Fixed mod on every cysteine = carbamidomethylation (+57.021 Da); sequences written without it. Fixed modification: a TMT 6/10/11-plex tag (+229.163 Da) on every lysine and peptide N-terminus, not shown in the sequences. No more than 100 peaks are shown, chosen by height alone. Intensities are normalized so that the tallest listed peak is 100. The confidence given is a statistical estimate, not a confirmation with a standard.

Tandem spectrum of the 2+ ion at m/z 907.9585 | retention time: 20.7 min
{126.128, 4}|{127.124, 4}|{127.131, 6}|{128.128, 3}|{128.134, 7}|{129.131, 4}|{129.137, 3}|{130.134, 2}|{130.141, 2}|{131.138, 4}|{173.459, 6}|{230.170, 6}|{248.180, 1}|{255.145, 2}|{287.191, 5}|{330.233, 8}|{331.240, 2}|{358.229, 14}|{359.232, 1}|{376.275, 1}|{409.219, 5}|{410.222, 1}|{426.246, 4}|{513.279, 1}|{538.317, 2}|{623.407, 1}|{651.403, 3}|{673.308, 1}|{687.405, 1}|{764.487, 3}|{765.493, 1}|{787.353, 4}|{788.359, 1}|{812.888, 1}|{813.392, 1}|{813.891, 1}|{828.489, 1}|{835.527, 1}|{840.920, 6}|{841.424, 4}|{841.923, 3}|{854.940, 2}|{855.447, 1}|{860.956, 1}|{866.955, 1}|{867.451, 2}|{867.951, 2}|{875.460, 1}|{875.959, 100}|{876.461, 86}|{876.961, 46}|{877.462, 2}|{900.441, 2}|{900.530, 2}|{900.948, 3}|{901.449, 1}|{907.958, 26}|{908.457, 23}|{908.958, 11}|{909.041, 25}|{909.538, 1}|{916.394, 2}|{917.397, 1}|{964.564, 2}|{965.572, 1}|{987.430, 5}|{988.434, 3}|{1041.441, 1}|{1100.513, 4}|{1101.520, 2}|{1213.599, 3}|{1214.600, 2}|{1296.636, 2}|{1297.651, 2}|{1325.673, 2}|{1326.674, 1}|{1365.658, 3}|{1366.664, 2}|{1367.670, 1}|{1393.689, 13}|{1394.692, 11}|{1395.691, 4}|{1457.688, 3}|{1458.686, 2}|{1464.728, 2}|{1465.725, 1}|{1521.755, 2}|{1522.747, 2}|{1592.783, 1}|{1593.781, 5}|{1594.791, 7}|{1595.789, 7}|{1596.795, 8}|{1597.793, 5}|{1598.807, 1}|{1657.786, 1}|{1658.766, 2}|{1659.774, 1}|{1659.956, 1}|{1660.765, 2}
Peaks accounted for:
  426.25 y4+
  513.28 y5+
  673.31 y6+
  787.35 y7+
  916.39 y8+
  987.43 y9+
  1100.51 y10+
  1213.60 y11+
  1457.69 y13+
  287.19 b1+
  358.23 b2+
  828.49 b6+
  255.15 y2-NH3+
  409.22 y4-NH3+
  1296.64 y12-CH4SO+
  1393.69 y13-CH4SO+
  1464.73 y14-CH4SO+
  538.32 b4-CH4SO+
  651.40 b5-CH4SO+
  764.49 b6-CH4SO+
  835.53 b7-CH4SO+
  964.56 b8-CH4SO+
  1325.67 b11-CH4SO+
  330.23 a2+
  875.96 parent-CH4SO++
  907.96 parent++
  230.17 intact tag
  126.13 tag reporter
  127.12 tag reporter
  127.13 tag reporter
  128.13 tag reporter
  128.13 tag reporter
  129.13 tag reporter
  129.14 tag reporter
  130.13 tag reporter
  130.14 tag reporter
  131.14 tag reporter
  331.24 a2+ isotope
  359.23 b2+ isotope
  410.22 y4-NH3+ isotope
  765.49 b6-CH4SO+ isotope
  788.36 y7+ isotope
  876.46 parent-CH4SO++ isotope
  876.96 parent-CH4SO++ 2nd isotope
  877.46 parent-CH4SO++ 3rd isotope
  908.46 parent++ isotope
  908.96 parent++ 2nd isotope
  917.40 y8+ isotope
  965.57 b8-CH4SO+ isotope
  988.43 y9+ isotope
  1101.52 y10+ isotope
  1214.60 y11+ isotope
  1297.65 y12-CH4SO+ isotope
  1326.67 b11-CH4SO+ isotope
  1394.69 y13-CH4SO+ isotope
  1395.69 y13-CH4SO+ 2nd isotope
  1458.69 y13+ isotope
  1465.73 y14-CH4SO+ isotope
Putative peptide: GAPM(ox)LLAENCSPGPR (confidence 0.99)
Modified residues: oxidation on M4
Elemental formula: C73[13C]4H128N21[15N]O24S2
Calculated monoisotopic mass: 1813.9018 Da
Precursor error: +0.4 ppm
Share of listed intensity explained: 79%
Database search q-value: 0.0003
Protein: Ciliary microtubule associated protein 1A (CIMAP1A, Q96PU9)
Protein positions: 55-69
Measured neutral mass: 1813.902 Da
Residues whose order the peaks leave open: P3-M4, P12-R15

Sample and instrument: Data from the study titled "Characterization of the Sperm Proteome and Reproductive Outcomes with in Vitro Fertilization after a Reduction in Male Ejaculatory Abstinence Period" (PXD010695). Sample: Homo sapiens. Sample conditions: material: sperm from semen; clinical group: normal. Peptides were generated by digestion with trypsin. Instrument = Orbitrap Fusion; fragmentation = HCD.